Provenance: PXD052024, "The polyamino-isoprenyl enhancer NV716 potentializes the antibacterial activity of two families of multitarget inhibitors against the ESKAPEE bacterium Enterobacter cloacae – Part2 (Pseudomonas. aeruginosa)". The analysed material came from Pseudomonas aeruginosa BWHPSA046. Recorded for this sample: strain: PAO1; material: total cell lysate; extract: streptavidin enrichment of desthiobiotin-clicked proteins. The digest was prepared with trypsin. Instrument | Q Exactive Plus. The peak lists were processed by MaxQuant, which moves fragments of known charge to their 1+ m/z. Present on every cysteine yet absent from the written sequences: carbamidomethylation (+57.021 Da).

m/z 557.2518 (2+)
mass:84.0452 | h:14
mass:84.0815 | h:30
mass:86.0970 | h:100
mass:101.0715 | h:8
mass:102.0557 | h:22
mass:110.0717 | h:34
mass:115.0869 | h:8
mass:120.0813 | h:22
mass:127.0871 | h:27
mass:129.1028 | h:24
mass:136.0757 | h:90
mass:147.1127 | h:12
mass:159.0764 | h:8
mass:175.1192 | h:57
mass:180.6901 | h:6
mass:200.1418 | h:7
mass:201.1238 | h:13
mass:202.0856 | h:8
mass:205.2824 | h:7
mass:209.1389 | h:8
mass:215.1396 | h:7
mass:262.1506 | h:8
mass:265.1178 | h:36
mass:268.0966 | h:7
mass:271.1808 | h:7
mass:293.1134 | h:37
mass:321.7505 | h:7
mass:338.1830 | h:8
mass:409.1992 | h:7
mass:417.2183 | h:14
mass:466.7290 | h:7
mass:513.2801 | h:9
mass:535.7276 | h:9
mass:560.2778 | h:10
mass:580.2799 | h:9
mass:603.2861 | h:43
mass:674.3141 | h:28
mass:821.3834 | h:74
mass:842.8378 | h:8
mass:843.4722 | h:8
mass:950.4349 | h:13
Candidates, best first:
1. YEFAGEGGQR, 99%
PTMs: none; Molecular formula: C48H68N14O17; Calculated monoisotopic mass: 1112.4887 Da; Explained intensity: 53%; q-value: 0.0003; From protein: Toxin protein Tse5 (tse5, Q9I0F4); Residues: 355-364; Species: Pseudomonas aeruginosa; Residues whose order the peaks leave open: G5-E6, G7-Q9
Peak assignments: 84.0452 is imm(E-H2O); 101.0715 is imm(Q); 102.0557 is imm(E); 120.0813 is imm(F); 136.0757 is imm(Y); 175.1192 is y1; 265.1178 is a2; 293.1134 is b2; 417.2183 is y4; 603.2861 is y6; 674.3141 is y7; 821.3834 is y8; 950.4349 is y9